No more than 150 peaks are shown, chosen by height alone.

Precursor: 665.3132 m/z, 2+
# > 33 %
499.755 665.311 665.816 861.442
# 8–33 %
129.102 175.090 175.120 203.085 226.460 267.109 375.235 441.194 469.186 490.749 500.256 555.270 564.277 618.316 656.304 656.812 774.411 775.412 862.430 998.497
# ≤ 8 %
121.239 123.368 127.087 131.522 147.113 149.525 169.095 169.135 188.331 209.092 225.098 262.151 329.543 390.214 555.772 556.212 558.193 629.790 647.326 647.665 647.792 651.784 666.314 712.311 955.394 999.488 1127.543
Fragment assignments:
y1 +R	175.120
y2 +S	262.151
y3 +I	375.235
y5 +QD	618.316
y7 +GV	774.411
y8 +S	861.442
y9 +H	998.497
y9++	499.755
y10 +E	1127.543
y10++	564.277
y11++ +M	629.790
b2 +AM	203.085
b4 +EH	469.186
b5 +S	556.212
b7 +GV	712.311
b9 +QD	955.394
y9-H2O++	490.749
y10-H2O++	555.270
a2	175.090
a4	441.194
precursor-H2O++	656.304
precursor++	665.311
internal HS	225.098
internal EH	267.109
y9++ 13C	500.256
y10-H2O++ 13C	555.772
precursor++ 13C	665.816
precursor++ 13C2	666.314
y7 13C	775.412
Putative peptide: AMEHSGVQDISR
Match confidence: almost certain, 99%
Modifications: none
Monoisotopic mass: 1328.6143 Da
Share of listed intensity explained: 79%
Bond coverage: 9 of 11
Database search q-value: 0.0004
Measured neutral mass: 1328.612 Da

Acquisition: The study examines the function of DivIVA-domain proteins of Mycobacterium smegmatis, here the interaction partners of Msm5083 in lipid biogenesis. Anti-FLAG immunoprecipitates from a strain expressing 3XFLAG-tagged Msm5083 and from a control strain carrying the empty 3XFLAG vector, both grown 12 h, were compared in four biological replicates each. The sample: organism: Mycobacterium smegmatis; material: cell lysate immunoprecipitate; treatment: anti-FLAG pull-down; time: 12 h growth. Peptides were produced with trypsin as the protease. Setup: orbitrap, HCD.